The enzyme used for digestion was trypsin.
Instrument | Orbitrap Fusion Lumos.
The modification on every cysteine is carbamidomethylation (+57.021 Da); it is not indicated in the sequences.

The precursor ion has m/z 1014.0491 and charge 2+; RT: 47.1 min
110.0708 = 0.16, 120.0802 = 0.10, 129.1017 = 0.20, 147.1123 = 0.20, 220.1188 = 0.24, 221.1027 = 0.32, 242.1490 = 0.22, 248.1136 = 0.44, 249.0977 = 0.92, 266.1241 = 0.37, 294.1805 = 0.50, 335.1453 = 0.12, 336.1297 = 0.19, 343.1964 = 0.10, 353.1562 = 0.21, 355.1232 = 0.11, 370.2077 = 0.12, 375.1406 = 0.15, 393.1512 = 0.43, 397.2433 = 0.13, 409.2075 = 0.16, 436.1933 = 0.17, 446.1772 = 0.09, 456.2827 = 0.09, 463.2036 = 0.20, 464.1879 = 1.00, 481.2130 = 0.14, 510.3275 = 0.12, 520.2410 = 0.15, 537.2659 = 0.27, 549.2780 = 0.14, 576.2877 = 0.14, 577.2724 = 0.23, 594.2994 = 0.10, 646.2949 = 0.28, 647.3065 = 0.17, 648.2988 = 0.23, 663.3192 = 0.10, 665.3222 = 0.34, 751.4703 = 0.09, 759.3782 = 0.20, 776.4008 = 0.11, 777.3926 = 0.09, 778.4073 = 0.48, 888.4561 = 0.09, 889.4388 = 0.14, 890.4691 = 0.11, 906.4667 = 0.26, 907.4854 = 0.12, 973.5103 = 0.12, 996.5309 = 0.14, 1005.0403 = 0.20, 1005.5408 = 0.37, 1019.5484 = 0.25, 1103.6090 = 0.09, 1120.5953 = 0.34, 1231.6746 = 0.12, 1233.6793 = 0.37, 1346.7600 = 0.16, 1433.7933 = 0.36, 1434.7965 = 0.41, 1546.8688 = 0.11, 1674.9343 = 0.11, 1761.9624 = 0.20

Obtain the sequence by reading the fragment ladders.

The precursor ion at m/z 1014.0491 carries charge 2+, so its neutral mass is 2026.084 Da.

y ladder from the C-terminus, baseline water + proton = 19.018:
y1 147.1123: +128.0945 = K
y2 294.1805: +147.0682 = F
y3 409.2075: +115.0270 = D
y4 537.2659: +128.0584 = Q
y5 665.3222: +128.0563 = Q
y6 778.4073: +113.0851 = L/I
y7 906.4667: +128.0594 = Q
y8 1019.5484: +113.0817 = L/I
y9 1120.5953: +101.0469 = T
y10 1233.6793: +113.0840 = L/I
y11 1346.7600: +113.0807 = L/I
y12 1433.7933: +87.0333 = S
y13 1546.8688: +113.0755 = L/I
y ion 1674.9343: +128.0655 = a gap that may be Q, or A + G (this step gives no order)
y ion 1761.9624: +87.0281 = S
Step from the final y ion to the whole peptide (MH+): 265.13 = a gap that may be H + Q (this step gives no order)

The b-ion series, read from the N-terminus, with a start of 1.007 (one proton):
b2 266.1241: +265.1168 = a gap that may be H + Q (this step gives no order)
b3 353.1562: +87.0321 = S
b ion 481.2130: +128.0568 = a gap that may be Q, or A + G (this step gives no order)
b ion 594.2994: +113.0864 = L/I

Sequence with mass gaps: [265.1168 Da]S[128.0568 Da]LSLLTLQLQQDFK. L stands for leucine or isoleucine, which have the same mass.

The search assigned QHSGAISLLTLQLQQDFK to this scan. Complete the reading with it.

The gap of 265.1168 is QH, calculated 265.117.
The gap of 128.0568 is GA, calculated 128.059.
Peptide mass: 2026.085 Da (calculated).

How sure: almost certain
Matched peaks: [(147.1123, "y1"), (294.1805, "y2"), (409.2075, "y3"), (537.2659, "y4"), (665.3222, "y5"), (778.4073, "y6"), (906.4667, "y7"), (1019.5484, "y8"), (1120.5953, "y9"), (1233.6793, "y10"), (1346.7600, "y11"), (1433.7933, "y12"), (1546.8688, "y13"), (1674.9343, "y15"), (1761.9624, "y16"), (266.1241, "b2"), (353.1562, "b3"), (481.2130, "b5"), (594.2994, "b6"), (129.1017, "y1-H2O"), (520.2410, "y4-NH3"), (647.3065, "y5-H2O"), (648.2988, "y5-NH3"), (888.4561, "y7-H2O"), (889.4388, "y7-NH3"), (248.1136, "b2-H2O"), (249.0977, "b2-NH3"), (335.1453, "b3-H2O"), (336.1297, "b3-NH3"), (393.1512, "b4-NH3"), (463.2036, "b5-H2O"), (464.1879, "b5-NH3"), (576.2877, "b6-H2O"), (577.2724, "b6-NH3"), (663.3192, "b7-H2O"), (776.4008, "b8-H2O"), (777.3926, "b8-NH3"), (890.4691, "b9-NH3"), (1103.6090, "b11-H2O"), (1231.6746, "b12-H2O"), (1005.0403, "precursor-H2O++"), (1005.5408, "precursor-NH3++"), (242.1490, "int LQ"), (343.1964, "int TLQ"), (370.2077, "int QLQ"), (456.2827, "int LTLQ"), (110.0708, "imm H"), (120.0802, "imm F"), (1434.7965, "y12 isotope")]